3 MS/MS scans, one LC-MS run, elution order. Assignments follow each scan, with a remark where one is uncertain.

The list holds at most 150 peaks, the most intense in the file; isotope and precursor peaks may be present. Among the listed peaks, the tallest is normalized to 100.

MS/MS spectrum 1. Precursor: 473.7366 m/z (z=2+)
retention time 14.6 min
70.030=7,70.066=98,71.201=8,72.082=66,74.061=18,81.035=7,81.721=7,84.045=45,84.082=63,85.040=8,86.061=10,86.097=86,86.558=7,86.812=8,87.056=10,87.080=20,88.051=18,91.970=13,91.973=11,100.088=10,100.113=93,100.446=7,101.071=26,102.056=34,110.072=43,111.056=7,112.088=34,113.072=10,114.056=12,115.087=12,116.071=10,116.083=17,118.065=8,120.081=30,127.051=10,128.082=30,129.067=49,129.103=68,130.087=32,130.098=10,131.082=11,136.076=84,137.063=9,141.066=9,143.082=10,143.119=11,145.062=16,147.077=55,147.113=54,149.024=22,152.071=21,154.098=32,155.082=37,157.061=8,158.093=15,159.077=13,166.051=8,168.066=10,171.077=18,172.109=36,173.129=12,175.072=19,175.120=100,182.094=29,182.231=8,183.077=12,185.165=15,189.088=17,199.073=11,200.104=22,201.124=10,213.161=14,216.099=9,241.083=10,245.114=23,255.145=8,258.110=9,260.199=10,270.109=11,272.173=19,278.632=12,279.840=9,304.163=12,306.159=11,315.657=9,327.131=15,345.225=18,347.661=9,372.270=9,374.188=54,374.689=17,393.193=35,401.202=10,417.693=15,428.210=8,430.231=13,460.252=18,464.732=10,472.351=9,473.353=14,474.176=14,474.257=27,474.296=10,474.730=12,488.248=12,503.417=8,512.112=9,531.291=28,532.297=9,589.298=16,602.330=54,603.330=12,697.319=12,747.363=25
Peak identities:
mz,ion
72.082,V immonium
84.045,E-H2O immonium
101.071,a2
102.056,E immonium
111.056,b2-H2O
112.088,R-NH3 immonium
129.067,b2
158.093,y1-NH3
175.120,y1
216.099,b3
327.131,b4-H2O
345.225,y3
460.252,y4
464.732,precursor-H2O 2+
531.291,y5
532.297,y5 isotope
602.330,y6
603.330,y6 isotope
Possible identities:
1) AGSEAADVAR (prob. 95%)
Chemical formula: C37H63N13O16 | Cleavages seen: 7 of 9 | Stretches of unproven order: A1-G2, V8-A9

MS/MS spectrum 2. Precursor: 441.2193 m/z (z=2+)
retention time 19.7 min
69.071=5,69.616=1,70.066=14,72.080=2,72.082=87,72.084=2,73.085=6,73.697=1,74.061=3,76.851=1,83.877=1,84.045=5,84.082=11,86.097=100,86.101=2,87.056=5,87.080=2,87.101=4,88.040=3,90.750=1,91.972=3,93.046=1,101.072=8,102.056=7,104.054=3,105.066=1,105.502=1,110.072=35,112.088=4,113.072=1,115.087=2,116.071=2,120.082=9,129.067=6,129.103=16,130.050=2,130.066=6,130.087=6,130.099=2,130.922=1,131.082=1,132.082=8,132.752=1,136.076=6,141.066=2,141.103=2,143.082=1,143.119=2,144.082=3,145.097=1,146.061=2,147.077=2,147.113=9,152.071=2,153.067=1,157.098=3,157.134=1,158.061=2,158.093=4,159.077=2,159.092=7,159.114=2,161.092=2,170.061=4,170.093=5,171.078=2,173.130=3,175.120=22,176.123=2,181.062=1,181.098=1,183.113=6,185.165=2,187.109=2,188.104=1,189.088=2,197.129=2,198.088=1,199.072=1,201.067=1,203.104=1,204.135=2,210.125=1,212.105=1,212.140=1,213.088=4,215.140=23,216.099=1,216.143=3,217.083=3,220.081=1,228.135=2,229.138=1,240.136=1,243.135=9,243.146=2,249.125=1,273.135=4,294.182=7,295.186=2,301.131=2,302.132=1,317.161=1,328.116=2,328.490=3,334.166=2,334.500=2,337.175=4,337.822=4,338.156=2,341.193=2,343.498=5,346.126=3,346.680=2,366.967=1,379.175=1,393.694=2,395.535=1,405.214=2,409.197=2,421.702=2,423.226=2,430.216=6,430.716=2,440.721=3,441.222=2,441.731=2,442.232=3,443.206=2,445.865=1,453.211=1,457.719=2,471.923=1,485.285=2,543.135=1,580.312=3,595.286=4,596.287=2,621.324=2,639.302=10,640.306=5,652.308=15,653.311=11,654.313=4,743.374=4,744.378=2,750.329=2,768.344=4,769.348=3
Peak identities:
mz,ion
84.045,E-H2O immonium
84.082,K-NH3 immonium
86.097,L/I immonium
102.056,E immonium
120.082,F immonium
129.103,y1-H2O
130.087,y1-NH3
147.113,y1
215.140,a2
216.143,a2 isotope
243.135,b2
294.182,y2
295.186,y2 isotope
328.116,internal-ESE-H2O
346.126,internal-ESE
405.214,y3-H2O
423.226,y3
639.302,y5
640.306,y5 isotope
750.329,y6-H2O
768.344,y6
769.348,y6 isotope
Possible identities:
1) IESEEFK (prob. 60%)
2) LEEESFK (prob. 5%)
Another sequence also explains some of the peaks.

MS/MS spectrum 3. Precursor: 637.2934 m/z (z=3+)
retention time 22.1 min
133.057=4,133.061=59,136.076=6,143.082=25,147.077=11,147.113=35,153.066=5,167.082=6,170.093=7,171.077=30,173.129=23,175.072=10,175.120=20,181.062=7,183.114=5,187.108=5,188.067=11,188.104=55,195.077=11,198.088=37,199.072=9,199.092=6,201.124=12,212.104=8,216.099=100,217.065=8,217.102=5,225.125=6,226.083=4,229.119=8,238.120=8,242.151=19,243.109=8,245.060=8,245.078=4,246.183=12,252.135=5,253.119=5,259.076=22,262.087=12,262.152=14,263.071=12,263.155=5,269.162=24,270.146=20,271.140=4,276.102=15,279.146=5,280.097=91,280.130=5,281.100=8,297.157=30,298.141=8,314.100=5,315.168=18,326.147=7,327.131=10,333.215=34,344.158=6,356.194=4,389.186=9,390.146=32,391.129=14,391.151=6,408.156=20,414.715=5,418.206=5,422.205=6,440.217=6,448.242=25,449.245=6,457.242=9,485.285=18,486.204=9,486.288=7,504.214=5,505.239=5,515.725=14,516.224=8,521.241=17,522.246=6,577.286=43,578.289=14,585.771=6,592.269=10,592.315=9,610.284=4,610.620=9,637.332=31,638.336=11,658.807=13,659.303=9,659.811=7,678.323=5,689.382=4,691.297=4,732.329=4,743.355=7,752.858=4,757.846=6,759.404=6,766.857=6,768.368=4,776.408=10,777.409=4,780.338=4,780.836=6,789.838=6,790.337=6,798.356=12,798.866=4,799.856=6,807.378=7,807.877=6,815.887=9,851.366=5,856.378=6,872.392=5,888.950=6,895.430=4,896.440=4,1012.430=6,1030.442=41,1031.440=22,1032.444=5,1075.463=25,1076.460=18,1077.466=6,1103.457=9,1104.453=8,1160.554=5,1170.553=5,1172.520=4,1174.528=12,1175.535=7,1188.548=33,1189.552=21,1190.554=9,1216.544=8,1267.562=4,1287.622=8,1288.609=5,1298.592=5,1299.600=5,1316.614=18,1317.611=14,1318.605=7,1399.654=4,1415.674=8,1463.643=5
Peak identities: -
Possible identities: not identified

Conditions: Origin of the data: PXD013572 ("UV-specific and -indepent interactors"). This sample is of Homo sapiens origin. Chromatin-enriched fractions, benzonase-solubilised, GFP-Trap pull-down 1 h after UV-C (20 J/m2) or mock; on-bead trypsin digestion, C18 StageTip desalting; EASY-nLC 1000 C18 nanoLC, Q Exactive positive-mode top-7 DDA, label-free quantification in MaxQuant. Sample conditions: strain: U2OS Flp-In/T-REx; material: cells, chromatin-enriched fraction; treatment: UV-C irradiation; dose: 20 J/m2; time: 1 h after UV; medium: DMEM with 10% fetal bovine serum. The protease used was trypsin. Recorded with HCD fragmentation (instrument: Q Exactive).